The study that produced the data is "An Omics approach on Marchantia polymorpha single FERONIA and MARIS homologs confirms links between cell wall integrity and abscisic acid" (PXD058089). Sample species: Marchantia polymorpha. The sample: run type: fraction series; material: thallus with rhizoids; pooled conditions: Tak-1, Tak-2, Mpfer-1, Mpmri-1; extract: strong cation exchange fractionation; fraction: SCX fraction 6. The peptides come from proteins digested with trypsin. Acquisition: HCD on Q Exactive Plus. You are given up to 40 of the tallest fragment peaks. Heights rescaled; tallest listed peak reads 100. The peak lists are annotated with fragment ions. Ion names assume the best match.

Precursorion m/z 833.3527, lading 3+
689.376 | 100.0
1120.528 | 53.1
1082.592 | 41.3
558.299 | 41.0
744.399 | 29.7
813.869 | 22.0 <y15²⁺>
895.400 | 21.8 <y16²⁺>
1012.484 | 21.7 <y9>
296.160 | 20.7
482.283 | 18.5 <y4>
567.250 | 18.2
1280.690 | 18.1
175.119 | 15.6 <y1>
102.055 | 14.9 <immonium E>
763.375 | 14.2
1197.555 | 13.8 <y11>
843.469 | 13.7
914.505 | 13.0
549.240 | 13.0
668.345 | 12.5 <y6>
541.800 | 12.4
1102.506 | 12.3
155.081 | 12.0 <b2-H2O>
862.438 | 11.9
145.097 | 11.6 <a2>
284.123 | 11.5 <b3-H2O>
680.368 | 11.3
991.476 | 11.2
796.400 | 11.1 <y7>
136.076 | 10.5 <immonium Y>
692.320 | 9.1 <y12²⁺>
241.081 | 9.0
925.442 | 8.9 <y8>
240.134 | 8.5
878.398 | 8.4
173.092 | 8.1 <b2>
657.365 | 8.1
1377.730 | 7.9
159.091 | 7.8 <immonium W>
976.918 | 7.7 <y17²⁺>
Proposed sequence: ATEEDYYGGEWNASEQADGLHR
Probability correct: 99%
Molecular formula: C106H148N30O41; Calculated mass: 2497.0418 Da; Error: -2.2 ppm; Intensity explained: 33%; Cleavages seen: 12 of 21; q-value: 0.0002; Protein: Major facilitator superfamily (MFS) profile domain-containing protein (AXG93_2506s1030, A0A176VZ04); Residues: 483-504; Protein's organism: Marchantia polymorpha